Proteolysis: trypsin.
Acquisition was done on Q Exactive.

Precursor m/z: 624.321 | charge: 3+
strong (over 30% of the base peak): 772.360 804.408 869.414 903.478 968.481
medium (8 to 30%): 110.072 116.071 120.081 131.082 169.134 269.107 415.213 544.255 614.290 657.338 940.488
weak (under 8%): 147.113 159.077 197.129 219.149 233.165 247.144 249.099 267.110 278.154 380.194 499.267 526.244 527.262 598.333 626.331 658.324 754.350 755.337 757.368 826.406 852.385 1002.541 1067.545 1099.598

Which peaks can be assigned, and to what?
y_1 +K: 147.113
y_2 +M: 278.154
y_3 +H: 415.213
y_4 +E: 544.255
y_6 +FL: 804.408
y_7 +V: 903.478
y_8 +V: 1002.541
y_9 +P: 1099.598
b_2 +SA: 159.077
b_6: 657.338
b_7 +D: 772.360
b_8 +P: 869.414
b_9 +V: 968.481
b_10 +V: 1067.545
y_4-H2O: 526.244
b_7-H2O: 754.350
b_7-NH3: 755.337
b_8-NH3: 852.385
a_2: 131.082
a_9: 940.488
internal-PV-CO: 169.134
internal-PV: 197.129
internal-VF-CO: 219.149
internal-VF: 247.144
internal-EH-H2O: 249.099
internal-EH: 267.110
internal-HM: 269.107
internal-LEH: 380.194
internal-IRDN: 499.267
internal-FLEH: 527.262
Imm-H: 110.072
Imm-F: 120.081

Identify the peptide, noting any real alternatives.
SAIRDNDPVVFLEHMK
Conf.: 0.99